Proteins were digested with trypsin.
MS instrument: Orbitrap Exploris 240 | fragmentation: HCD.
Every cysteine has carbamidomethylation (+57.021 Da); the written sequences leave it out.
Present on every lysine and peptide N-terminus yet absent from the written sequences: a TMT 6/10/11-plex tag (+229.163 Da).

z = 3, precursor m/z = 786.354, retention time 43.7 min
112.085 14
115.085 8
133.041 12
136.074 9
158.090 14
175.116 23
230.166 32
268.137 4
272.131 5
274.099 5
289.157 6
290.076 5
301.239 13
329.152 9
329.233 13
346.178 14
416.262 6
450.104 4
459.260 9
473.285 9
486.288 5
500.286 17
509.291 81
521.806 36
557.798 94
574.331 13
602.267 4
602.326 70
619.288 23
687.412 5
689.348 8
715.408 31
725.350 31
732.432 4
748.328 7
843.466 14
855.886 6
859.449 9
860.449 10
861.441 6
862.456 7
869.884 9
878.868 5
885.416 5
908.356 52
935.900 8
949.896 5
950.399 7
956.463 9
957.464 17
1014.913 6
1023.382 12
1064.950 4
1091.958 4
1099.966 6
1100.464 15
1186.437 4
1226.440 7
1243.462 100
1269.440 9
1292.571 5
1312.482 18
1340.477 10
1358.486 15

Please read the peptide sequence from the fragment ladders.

From precursor m/z 786.354 and charge 3+, the neutral mass comes to 2356.040 Da.

y ions: C-terminus first, starting mass water plus a proton (19.018):
y1 175.116: +156.098 = R
y ion 289.157: +114.041 = possibly N, or G + G
y ion 346.178: +57.021 = G
y ion 459.260: +113.082 = L/I
y ion 619.288: +160.028 = C(+57.02)
y ion 748.328: +129.040 = E
y ion 908.356: +160.028 = C(+57.02)
y ion 1023.382: +115.026 = D
y ion 1186.437: +163.055 = Y
y ion 1243.462: +57.025 = G
y ion 1358.486: +115.024 = possibly D
The gap from the last y ion to the whole peptide (MH+) is 998.56, which corresponds to unidentified residues

Reading from the N-terminal end, the b series starts at a proton (1.007):
b1 329.233: +328.226 = V with the terminal +229.16
b2 416.262: +87.029 = S
b3 473.285: +57.023 = G
b4 602.326: +129.041 = E
b5 715.408: +113.082 = L/I
b6 843.466: +128.058 = Q

From b 843.466, y 1358.486 and the neutral mass: 156.10 = R

That gives VSGELQR<gap 115.024>GYDCECLG<gap 114.041>R; these steps do not settle the rest. L stands for leucine or isoleucine, which have the same mass.

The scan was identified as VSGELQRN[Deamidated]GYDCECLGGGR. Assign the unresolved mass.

The gap of 115.024 is N[Deamidated], calculated 115.027.
The gap of 114.041 is GG, calculated 114.043.
The whole peptide comes to 2356.074 Da, against 2356.040 measured.

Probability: 99%
What each peak is: 112.085 (imm(R-NH3)); 133.041 (imm(C(cam))); 136.074 (imm(Y)); 158.090 (y1-NH3); 175.116 (y1); 230.166 (cleaved tag); 272.131 (y3-NH3); 274.099 (internal-SGE); 289.157 (y3); 290.076 (internal-CE); 301.239 (a1); 329.152 (y4-NH3); 329.233 (b1); 346.178 (y4); 416.262 (b2); 450.104 (internal-CEC); 459.260 (y5); 473.285 (b3); 500.286 (b7^2); 557.798 (b8^2); 574.331 (a4); 602.267 (y6-NH3); 602.326 (b4); 619.288 (y6); 687.412 (a5); 715.408 (b5); 725.350 (b11^2); 748.328 (y7); 843.466 (b6); 869.884 (b13^2); 908.356 (y8); 949.896 (b14^2); 950.399 (b14^2 isotope); 1014.913 (y18^2); 1023.382 (y9); 1186.437 (y10); 1226.440 (y11-NH3); 1243.462 (y11); 1340.477 (y12-H2O); 1358.486 (y12)